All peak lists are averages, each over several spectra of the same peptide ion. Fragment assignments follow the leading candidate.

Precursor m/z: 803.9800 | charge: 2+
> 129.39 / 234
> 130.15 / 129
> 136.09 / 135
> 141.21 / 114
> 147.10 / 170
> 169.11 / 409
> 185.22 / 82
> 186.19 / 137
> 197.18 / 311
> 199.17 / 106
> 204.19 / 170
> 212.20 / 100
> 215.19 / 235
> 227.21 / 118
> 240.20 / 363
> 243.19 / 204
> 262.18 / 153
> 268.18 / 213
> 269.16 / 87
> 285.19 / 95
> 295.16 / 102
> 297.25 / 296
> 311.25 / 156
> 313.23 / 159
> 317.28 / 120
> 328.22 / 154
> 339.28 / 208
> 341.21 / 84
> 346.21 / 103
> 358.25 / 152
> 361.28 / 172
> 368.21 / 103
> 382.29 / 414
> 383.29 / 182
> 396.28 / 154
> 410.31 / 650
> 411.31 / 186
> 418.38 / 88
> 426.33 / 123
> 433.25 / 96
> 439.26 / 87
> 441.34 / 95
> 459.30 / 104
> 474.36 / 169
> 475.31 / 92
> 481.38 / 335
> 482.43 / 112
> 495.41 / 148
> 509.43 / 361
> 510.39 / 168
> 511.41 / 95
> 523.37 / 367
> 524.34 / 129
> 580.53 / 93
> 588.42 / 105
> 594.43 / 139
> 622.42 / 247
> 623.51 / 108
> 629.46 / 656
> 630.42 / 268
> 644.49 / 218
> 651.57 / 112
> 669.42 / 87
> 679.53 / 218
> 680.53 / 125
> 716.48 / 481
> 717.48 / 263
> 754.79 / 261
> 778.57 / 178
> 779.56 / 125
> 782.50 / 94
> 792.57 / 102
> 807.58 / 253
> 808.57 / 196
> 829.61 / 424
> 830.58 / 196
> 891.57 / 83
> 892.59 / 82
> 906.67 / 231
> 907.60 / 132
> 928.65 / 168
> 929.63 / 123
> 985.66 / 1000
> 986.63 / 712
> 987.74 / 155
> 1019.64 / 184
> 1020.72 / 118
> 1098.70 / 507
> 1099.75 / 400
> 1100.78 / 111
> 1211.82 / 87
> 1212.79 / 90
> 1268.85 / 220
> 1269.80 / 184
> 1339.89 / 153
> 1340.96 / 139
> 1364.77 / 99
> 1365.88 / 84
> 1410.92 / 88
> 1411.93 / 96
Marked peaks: 147.10 (y1), 204.19 (y2), 317.28 (y3), 418.38 (y4), 629.46 (y6), 716.48 (y7), 829.61 (y8), 928.65 (y9), 985.66 (y10), 1098.70 (y11), 1211.82 (y12), 1268.85 (y13), 1339.89 (y14), 1410.92 (y15), 197.18 (b2), 268.18 (b3), 339.28 (b4), 396.28 (b5), 509.43 (b6), 622.42 (b7), 679.53 (b8), 778.57 (b9), 891.57 (b10), 186.19 (y2-H2O), 169.11 (a2), 240.20 (a3), 311.25 (a4), 368.21 (a5), 481.38 (a6), 594.43 (a7), 623.51 (b7 13C), 630.42 (y6 13C), 680.53 (b8 13C), 717.48 (y7 13C), 830.58 (y8 13C), 929.63 (y9 13C), 986.63 (y10 13C), 1099.75 (y11 13C), 1269.80 (y13 13C), 1340.96 (y14 13C), 1411.93 (y15 13C)
Candidate: VPAAGLIGVISPNTLGK
Confidence: firm
PTMs: none
Theoretical neutral mass: 1605.9454 Da
Stretches of unproven order: V1-P2, P12-N13

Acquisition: Sample organism: Zea mays. Fragmentation by HCD. MS2 resolution: low (0.5 m/z tolerance).